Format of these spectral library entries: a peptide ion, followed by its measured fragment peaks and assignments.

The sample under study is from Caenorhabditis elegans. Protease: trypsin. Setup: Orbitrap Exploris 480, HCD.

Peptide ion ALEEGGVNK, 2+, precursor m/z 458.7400
129.065	36	?
129.102	427	y1-H2O
130.086	65	y1-NH3
136.075	82	?
142.033	36	?
147.112	98	y1
150.796	33	?
157.096	42	GV internal
157.133	999	a2
159.078	35	?
166.061	59	?
167.093	42	?
175.119	97	?
181.059	50	?
185.092	42	?
185.127	292	b2
197.128	95	?
198.086	101	?
204.189	36	?
214.118	45	VN internal
215.138	53	?
226.118	75	?
234.143	52	?
235.118	108	?
241.080	51	?
244.128	75	y2-NH3
248.609	57	?
256.432	35	?
261.155	218	y2
298.145	42	?
309.129	67	?
317.127	44	?
326.142	48	?
327.110	49	?
338.180	314	?
339.138	36	?
345.121	89	?
360.228	72	y3
401.699	57	?
402.205	58	?
410.705	178	?
418.724	41	?
441.172	78	?
450.227	37	precursor-NH3²⁺
453.206	92	?
474.266	265	y5
564.240	73	?
582.247	95	?
585.297	36	y6-H2O
588.200	79	?
603.305	261	y6
675.312	74	?
683.340	81	?
684.300	56	?
714.339	150	y7-H2O
732.347	537	y7
740.505	37	?
787.463	60	?
How sure: near certain, 99%

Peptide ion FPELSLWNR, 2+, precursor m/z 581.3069
120.080	809	F immonium
129.101	297	?
130.085	303	?
136.075	833	?
143.117	190	?
147.112	285	?
199.107	311	PE-CO internal
199.180	388	?
215.137	198	?
217.132	435	a2
227.101	425	PE internal
239.111	302	?
245.127	217	b2
299.136	354	?
333.980	172	?
339.573	165	?
340.183	178	PEL internal
340.414	176	?
374.166	219	b3
475.237	202	y3
507.769	999	y8²⁺
588.316	237	y4
675.356	582	y5
788.436	573	y6
917.470	773	y7
How sure: near certain, 99%

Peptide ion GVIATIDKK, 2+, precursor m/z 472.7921
120.080	265	?
125.106	45	?
129.101	931	a2
136.075	46	?
147.112	106	y1
155.117	46	?
157.096	277	b2
157.132	143	?
173.090	35	?
173.127	381	?
175.117	135	?
183.112	294	?
185.128	119	?
185.163	49	?
189.086	76	?
199.070	53	?
201.122	376	?
217.079	125	?
225.159	44	?
226.117	55	?
229.117	63	?
244.128	109	?
244.165	66	?
257.195	35	y2-H2O
258.647	53	?
268.163	44	IAT-H2O internal
270.180	229	b3
271.179	43	?
272.131	31	?
275.206	261	y2
286.177	39	IAT internal
289.160	101	?
312.153	271	TID-H2O internal
316.149	104	?
330.163	159	TID internal
341.218	49	b4
357.213	38	IDK internal
385.739	88	y7-H2O²⁺
386.179	52	?
390.233	107	y3
394.745	231	y7²⁺
401.200	39	ATID internal
403.202	409	?
429.230	59	?
456.256	58	?
463.776	33	?
499.257	50	?
503.317	76	y4
516.285	739	?
527.253	34	?
598.326	35	?
604.362	382	y5
615.354	695	?
657.388	82	y6-H2O
675.399	818	y6
722.368	51	?
726.385	80	?
733.354	32	?
744.395	908	?
788.484	465	y7
797.342	58	?
813.420	128	?
831.426	999	?
841.416	106	?
How sure: near certain, 99%